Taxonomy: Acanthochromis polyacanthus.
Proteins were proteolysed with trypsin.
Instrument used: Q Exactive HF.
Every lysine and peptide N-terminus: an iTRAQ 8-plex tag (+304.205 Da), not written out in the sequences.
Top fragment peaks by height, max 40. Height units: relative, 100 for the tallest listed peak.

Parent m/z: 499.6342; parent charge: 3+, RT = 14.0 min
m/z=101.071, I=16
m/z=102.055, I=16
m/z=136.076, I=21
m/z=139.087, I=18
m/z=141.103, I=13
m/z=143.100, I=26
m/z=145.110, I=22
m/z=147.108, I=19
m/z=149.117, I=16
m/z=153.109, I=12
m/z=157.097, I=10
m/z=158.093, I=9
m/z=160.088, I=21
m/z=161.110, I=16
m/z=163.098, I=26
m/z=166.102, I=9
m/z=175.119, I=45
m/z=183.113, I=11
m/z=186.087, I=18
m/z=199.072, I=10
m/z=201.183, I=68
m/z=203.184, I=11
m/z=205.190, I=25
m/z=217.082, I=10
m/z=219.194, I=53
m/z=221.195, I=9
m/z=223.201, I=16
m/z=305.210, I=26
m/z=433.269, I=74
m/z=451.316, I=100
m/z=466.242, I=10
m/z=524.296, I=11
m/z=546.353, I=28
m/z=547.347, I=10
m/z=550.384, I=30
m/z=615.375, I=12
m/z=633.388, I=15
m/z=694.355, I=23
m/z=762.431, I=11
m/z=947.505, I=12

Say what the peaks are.
- Q immonium, 101.071
- E immonium, 102.055
- tag ion, 305.210
- b1, 433.269
- y1, 451.316
- y7-17^2+, 524.296
- b2, 546.353
- y2, 550.384
- b3-18, 615.375
- b3, 633.388
- b4, 762.431
- b6, 947.505

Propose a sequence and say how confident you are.
1. QLSEGQVK, 99%

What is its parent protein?
Serine/threonine-protein phosphatase (A0A3Q1GMJ1), residues 22 to 29.

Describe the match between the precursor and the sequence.
The calculated m/z comes out at 499.6346, for an error of -0.8 ppm.